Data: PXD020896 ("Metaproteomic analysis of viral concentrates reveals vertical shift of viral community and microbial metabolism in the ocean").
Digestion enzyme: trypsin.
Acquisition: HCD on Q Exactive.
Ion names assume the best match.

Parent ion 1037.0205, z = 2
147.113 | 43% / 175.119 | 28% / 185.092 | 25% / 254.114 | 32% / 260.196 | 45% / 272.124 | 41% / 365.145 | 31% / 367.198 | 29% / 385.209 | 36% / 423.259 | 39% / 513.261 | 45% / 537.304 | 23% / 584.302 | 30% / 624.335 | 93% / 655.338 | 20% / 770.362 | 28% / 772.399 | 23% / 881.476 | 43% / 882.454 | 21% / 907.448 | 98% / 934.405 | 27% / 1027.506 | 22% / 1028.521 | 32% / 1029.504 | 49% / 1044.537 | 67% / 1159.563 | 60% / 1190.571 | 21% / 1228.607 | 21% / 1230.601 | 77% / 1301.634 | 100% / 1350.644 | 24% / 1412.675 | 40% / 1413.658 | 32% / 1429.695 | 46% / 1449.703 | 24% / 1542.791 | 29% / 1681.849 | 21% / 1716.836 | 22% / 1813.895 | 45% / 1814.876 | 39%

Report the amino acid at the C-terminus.
K = lysine.

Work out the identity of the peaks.
* 147.113 = y1
* 185.092 = internal PS
* 254.114 = internal PSS-H2O
* 260.196 = y2
* 272.124 = internal PSS
* 365.145 = internal SNY
* 385.209 = internal PSSL
* 423.259 = y3
* 537.304 = y4
* 584.302 = internal PSSLQA
* 624.335 = y5
* 772.399 = b7
* 881.476 = y8
* 907.448 = y17++
* 1027.506 = y9-NH3
* 1029.504 = b10
* 1044.537 = y9
* 1159.563 = y10
* 1230.601 = y11
* 1301.634 = y12
* 1350.644 = b13
* 1412.675 = y13-NH3
* 1429.695 = y13
* 1449.703 = b14
* 1542.791 = y14
* 1716.836 = y16
* 1813.895 = y17

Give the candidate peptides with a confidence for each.
KMPSSLQAADYSAVSNYIK
Est. probability: 99%

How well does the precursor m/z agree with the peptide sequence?
Computed m/z 1037.0197, giving +0.8 ppm error.

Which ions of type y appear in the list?
y1, y2, y3, y4, y5, y8, y9, y10, y11, y12, y13, y14, y16 and y17.